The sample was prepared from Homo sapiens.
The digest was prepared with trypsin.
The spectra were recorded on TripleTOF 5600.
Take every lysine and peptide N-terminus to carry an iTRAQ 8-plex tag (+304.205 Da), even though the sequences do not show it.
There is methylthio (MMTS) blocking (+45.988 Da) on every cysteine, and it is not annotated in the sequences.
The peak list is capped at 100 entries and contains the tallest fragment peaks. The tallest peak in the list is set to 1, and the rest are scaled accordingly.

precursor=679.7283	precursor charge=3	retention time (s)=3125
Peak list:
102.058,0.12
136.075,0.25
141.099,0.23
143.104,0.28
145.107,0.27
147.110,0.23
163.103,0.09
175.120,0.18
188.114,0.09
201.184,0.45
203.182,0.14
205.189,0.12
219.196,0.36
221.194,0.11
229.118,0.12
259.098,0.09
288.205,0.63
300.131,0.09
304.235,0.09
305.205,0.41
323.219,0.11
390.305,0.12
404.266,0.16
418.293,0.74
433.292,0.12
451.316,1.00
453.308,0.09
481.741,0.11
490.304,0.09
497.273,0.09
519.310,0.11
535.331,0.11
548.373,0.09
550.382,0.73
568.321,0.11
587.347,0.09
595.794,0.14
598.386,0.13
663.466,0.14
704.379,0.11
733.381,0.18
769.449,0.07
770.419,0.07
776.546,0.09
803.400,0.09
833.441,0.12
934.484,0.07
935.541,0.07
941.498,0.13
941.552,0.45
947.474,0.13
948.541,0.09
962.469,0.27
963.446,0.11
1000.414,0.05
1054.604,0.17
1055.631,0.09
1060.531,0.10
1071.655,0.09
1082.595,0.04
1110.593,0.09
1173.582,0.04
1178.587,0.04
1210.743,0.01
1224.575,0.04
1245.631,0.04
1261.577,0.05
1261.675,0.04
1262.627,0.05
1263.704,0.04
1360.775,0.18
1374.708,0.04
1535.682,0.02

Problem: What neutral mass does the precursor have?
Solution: First m/z − 1.00728, then × 3: 2036.163 Da.

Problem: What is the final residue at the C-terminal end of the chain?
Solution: Lysine (K).

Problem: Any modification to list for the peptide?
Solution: No, there is none to report.

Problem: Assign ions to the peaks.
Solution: {"y(1) +K": 451.316, "y(2) +V": 550.382, "y(3) +I": 663.466, "y(4) +L": 776.546, "b(2) +VD": 519.310, "b(4) +AN": 704.379, "b(5) +E": 833.441, "b(6) +E": 962.469, "b(10)": 1374.708}

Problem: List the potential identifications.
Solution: VDANEEVEALIVK, 0.99

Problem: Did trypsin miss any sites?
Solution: No, none.